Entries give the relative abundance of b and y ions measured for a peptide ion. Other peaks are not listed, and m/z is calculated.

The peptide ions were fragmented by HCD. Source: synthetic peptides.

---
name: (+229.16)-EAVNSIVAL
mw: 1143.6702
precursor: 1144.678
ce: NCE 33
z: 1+
mzs: [359.213,430.250,529.318,643.361,730.393,843.477,942.546,1013.583]
intensities: [250,440,519,460,999,889,759,350]
label: ["b1","b2","b3","b4","b5","b6","b7","b8"]

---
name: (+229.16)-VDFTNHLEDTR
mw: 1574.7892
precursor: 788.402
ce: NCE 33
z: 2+
mzs: [175.119,276.167,329.239,391.194,444.266,472.245,520.236,528.787,591.334,593.309,633.320,650.822,692.382,770.379,806.425,884.422,943.484,985.470,1056.568,1132.538,1185.610,1247.565,1300.637]
intensities: [100,999,100,60,250,70,20,20,40,30,30,50,40,40,110,30,70,20,40,100,30,60,190]
label: ["y1","y2","b1","y3","b2","b6++","y4","b7++","b3","b8++","y5","b9++","b4","y6","b5","y7","b6","y8","b7","y9","b8","y10","b9"]

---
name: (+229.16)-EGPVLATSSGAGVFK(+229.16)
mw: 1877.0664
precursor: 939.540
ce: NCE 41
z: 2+
mzs: [359.213,376.276,416.234,513.287,523.344,612.355,622.413,679.434,725.440,750.471,796.477,807.493,894.525,897.524,981.557,984.556,1071.588,1082.604,1128.610,1153.641,1199.647,1256.668,1266.725,1355.737,1365.794,1462.847,1502.805,1519.868]
intensities: [999,799,669,310,759,999,140,310,689,120,350,190,140,110,150,50,40,130,50,130,50,80,50,30,10,10,10,20]
label: ["b1","y1","b2","b3","y2","b4","y3","y4","b5","y5","b6","y6","y7","b7","y8","b8","b9","y9","b10","y10","b11","b12","y11","b13","y12","y13","b14","y14"]